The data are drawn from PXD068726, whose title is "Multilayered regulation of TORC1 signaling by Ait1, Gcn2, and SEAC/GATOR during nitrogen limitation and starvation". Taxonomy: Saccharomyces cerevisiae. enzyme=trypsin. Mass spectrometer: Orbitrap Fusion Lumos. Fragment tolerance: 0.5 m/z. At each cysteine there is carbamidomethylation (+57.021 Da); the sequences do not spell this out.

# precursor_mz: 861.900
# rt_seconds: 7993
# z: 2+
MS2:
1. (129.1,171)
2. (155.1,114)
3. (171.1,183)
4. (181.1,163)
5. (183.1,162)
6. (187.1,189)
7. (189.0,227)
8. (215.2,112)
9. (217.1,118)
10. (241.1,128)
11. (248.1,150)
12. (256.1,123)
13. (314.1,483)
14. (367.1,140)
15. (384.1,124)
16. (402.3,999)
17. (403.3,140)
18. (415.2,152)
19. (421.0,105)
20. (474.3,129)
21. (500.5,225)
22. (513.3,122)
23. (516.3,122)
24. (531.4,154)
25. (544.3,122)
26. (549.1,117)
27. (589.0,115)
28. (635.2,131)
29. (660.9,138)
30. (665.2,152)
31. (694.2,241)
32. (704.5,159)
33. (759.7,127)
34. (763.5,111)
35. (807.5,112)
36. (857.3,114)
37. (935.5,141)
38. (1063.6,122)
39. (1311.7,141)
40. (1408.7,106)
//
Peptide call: S[Phospho]FPTFQQLYEPGTK
Probability correct: 0.99
PTMs: phosphorylation on S1 | Chemical formula: C77H112N17O26P | Intensity explained: 50% | Bond coverage: 9 of 13 | Species: Saccharomyces cerevisiae | Measured neutral mass: 1721.785 Da | Stretches of unproven order: S1-F2, T4-F5, P11-G12, T13-K14
Annotated peaks: 248.1 is y2, 402.3 is y4, 531.4 is y5, 694.2 is y6, 807.5 is y7, 935.5 is y8, 1063.6 is y9, 1311.7 is y11, 1408.7 is y12, 129.1 is y1-H2O, 217.1 is b2-H3PO4, 314.1 is b3-H3PO4, 415.2 is b4-H3PO4, 384.1 is a3, 513.3 is y5-H2O or b4, 403.3 is y4 isotope